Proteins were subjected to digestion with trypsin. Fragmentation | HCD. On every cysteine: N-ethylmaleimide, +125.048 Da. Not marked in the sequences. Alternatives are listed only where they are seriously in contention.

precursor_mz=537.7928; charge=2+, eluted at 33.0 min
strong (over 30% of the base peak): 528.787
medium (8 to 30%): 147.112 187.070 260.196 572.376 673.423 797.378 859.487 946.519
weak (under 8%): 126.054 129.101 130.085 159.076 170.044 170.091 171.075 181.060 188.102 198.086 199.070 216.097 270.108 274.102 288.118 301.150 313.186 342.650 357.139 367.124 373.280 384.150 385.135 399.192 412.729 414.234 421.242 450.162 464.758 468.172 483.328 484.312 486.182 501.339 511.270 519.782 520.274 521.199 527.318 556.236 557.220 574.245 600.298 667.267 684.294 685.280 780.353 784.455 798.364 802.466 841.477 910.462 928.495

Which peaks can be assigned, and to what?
[(129.101, "y(1)-H2O"), (130.085, "y(1)-NH3"), (147.112, "y(1)"), (159.076, "internal-GE-CO"), (187.070, "internal-GE"), (188.102, "a(2)"), (198.086, "b(2)-H2O"), (199.070, "b(2)-NH3"), (216.097, "b(2)"), (260.196, "y(2)"), (270.108, "internal-GET-H2O"), (274.102, "internal-SGE"), (288.118, "internal-GET"), (301.150, "internal-TAQ"), (313.186, "internal-AQL"), (373.280, "y(3)"), (384.150, "b(4)-H2O"), (385.135, "b(4)-NH3"), (414.234, "internal-TAQL"), (421.242, "y(8)-H2O++"), (464.758, "y(9)-H2O++"), (483.328, "y(4)-H2O"), (484.312, "y(4)-NH3"), (486.182, "b(5)-NH3"), (501.339, "y(4)"), (528.787, "precursor-H2O++"), (556.236, "b(6)-H2O"), (557.220, "b(6)-NH3"), (572.376, "y(5)"), (574.245, "b(6)"), (673.423, "y(6)"), (684.294, "b(7)-H2O"), (685.280, "b(7)-NH3"), (784.455, "y(7)-H2O"), (797.378, "b(8)-H2O"), (798.364, "b(8)-NH3"), (802.466, "y(7)"), (841.477, "y(8)-H2O"), (859.487, "y(8)"), (910.462, "b(9)-H2O"), (946.519, "y(9)")]

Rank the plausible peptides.
QSGETAQLLK
Match confidence: 0.99
Next best: nothing close

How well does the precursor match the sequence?
Calc. m/z 537.7931, error -0.6 ppm.

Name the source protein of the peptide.
Ubiquitin-activating enzyme E1 1 (Rt10032_c19g6147, A0A511KP31, Rhodotorula toruloides), residues 643 to 652 (not unique: other genes encoding it, 2).

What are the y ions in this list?
y1, y2, y3, y4, y5, y6, y7, y8 and y9.